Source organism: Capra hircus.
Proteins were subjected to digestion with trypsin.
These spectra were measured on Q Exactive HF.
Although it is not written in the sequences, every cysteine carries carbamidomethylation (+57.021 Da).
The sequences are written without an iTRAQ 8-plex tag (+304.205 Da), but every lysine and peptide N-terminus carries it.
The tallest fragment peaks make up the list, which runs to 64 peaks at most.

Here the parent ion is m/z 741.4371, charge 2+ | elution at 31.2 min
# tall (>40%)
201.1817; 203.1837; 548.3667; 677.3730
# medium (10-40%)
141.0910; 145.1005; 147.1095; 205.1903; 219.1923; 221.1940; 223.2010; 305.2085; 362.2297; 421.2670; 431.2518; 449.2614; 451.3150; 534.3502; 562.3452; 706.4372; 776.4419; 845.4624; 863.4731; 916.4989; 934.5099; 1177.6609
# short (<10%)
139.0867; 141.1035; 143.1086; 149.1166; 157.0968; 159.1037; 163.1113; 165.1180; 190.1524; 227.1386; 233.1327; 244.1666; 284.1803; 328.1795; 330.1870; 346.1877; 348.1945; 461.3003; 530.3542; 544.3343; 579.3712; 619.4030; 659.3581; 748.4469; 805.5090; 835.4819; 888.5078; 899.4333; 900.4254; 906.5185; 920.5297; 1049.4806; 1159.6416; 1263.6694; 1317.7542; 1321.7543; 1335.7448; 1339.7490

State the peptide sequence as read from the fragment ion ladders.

Converting the precursor at m/z 741.4371 (2+) to neutral mass gives 1480.860 Da.

In the y series, reading runs from the C-terminus and begins at water plus a proton (19.018):
y1 451.3150: +432.2972 = K(+304.21)
y2 548.3667: +97.0517 = P
y3 619.4030: +71.0363 = A
y4 706.4372: +87.0342 = S
y5 805.5090: +99.0718 = V
y6 920.5297: +115.0207 = D
Taking the last y ion from MH+ leaves 561.34 = a mass that would fit A + W, or R + T, after taking off the terminal +304.21

b ladder from the N-terminus, baseline proton = 1.007:
b1 362.2297: +361.2224 = G with the terminal +304.21
b2 449.2614: +87.0317 = S
b3 562.3452: +113.0838 = L/I
b4 677.3730: +115.0278 = D
b5 776.4419: +99.0689 = V
b6 863.4731: +87.0312 = S
b7 934.5099: +71.0368 = A
From the final b ion to the full peptide (MH+, water subtracted): 529.35 = a mass that would fit K(+304.21) + P

Peptide matched to the spectrum: GSLDVSAPK, computed mass 1480.871 Da. Telling L from I takes more than these masses.

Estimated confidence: confident
What each peak is:
- 305.21: cleaved tag
- 362.23: b1
- 421.27: a2
- 431.25: b2-H2O
- 449.26: b2
- 451.32: y1
- 530.35: y2-H2O
- 534.35: a3
- 544.33: b3-H2O
- 548.37: y2
- 562.35: b3
- 619.40: y3
- 659.36: b4-H2O
- 677.37: b4
- 706.44: y4
- 748.45: a5
- 776.44: b5
- 805.51: y5
- 835.48: a6
- 845.46: b6-H2O
- 863.47: b6
- 906.52: a7
- 916.50: b7-H2O
- 920.53: y6
- 934.51: b7